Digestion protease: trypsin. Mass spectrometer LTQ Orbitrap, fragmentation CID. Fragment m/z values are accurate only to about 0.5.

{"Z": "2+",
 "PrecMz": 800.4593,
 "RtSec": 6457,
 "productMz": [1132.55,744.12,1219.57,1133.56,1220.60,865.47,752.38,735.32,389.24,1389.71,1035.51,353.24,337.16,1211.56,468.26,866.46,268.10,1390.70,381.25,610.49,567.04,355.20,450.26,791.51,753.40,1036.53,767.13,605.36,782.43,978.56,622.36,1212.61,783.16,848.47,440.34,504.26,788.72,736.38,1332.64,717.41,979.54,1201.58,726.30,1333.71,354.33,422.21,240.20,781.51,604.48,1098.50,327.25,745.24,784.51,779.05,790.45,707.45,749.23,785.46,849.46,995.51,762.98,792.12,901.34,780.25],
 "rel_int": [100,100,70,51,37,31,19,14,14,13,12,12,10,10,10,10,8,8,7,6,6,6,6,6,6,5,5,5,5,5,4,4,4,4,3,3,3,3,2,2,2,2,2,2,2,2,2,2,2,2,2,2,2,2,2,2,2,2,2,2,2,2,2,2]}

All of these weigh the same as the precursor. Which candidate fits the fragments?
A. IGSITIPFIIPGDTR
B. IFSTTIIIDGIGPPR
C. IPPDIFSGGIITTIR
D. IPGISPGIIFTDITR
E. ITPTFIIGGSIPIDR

Option D: IPGISPGIIFTDITR.

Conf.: 0.99
Peak assignments:
  240.20 a(3)
  268.10 b(3)
  353.24 a(4)
  381.25 b(4)
  389.24 y(3)
  440.34 a(5)
  450.26 b(5)-H2O
  468.26 b(5)
  504.26 y(4)
  605.36 y(5)
  610.49 y(11)^2
  622.36 b(7)
  717.41 b(8)-H2O
  735.32 b(8) or y(6)-NH3
  744.12 y(14)^2
  752.38 y(6)
  753.40 y(6)+i
  791.51 parent-H2O^2
  848.47 b(9)
  849.46 b(9)+i
  865.47 y(7)
  866.46 y(7)+i
  978.56 y(8)
  979.54 y(8)+i
  995.51 b(10)
  1035.51 y(9)
  1036.53 y(9)+i
  1132.55 y(10)
  1133.56 y(10)+i
  1201.58 y(11)-H2O
  1211.56 b(12)
  1212.61 b(12)+i
  1219.57 y(11)
  1220.60 y(11)+i
  1332.64 y(12)
  1333.71 y(12)+i
  1389.71 y(13)
  1390.70 y(13)+i